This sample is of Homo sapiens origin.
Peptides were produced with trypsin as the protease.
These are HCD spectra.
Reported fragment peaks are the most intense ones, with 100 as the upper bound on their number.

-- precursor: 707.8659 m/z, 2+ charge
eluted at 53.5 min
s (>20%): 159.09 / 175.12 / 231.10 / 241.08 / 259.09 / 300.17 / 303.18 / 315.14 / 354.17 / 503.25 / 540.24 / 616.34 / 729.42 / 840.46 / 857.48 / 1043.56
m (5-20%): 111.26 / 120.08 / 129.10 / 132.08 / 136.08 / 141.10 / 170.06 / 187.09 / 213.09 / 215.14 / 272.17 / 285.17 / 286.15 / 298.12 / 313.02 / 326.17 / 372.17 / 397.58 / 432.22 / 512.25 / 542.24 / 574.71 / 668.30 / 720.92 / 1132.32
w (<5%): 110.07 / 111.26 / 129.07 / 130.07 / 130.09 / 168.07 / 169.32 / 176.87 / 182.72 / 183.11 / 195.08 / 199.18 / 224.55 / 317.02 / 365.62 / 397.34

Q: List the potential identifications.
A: EELWQLLAEQR
Match confidence: 0.99

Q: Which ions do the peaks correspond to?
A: y5 at 616.34; y4 at 503.25; y6 at 729.42; imm(W) at 159.09; y2 at 303.18; y7 at 857.48; b2 at 259.09; y8 at 1043.56; b2-H2O at 241.08; b4-H2O at 540.24; y7-NH3 at 840.46; y1 at 175.12; a2 at 231.10; internal LW at 300.17; internal WQ at 315.14; b3-H2O at 354.17; y3 at 432.22; b3 at 372.17; internal LW-CO at 272.17; y2-NH3 at 286.15; y2-H2O at 285.17; b5-H2O at 668.30

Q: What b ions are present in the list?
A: b2 and b3.

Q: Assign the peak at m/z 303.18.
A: At m/z 303.18: y2, corresponding to the last 2 residues (QR), charge 1+.

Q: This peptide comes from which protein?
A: tRNA-splicing endonuclease subunit Sen54 (TSEN54, Q7Z6J9), residues 60 to 70.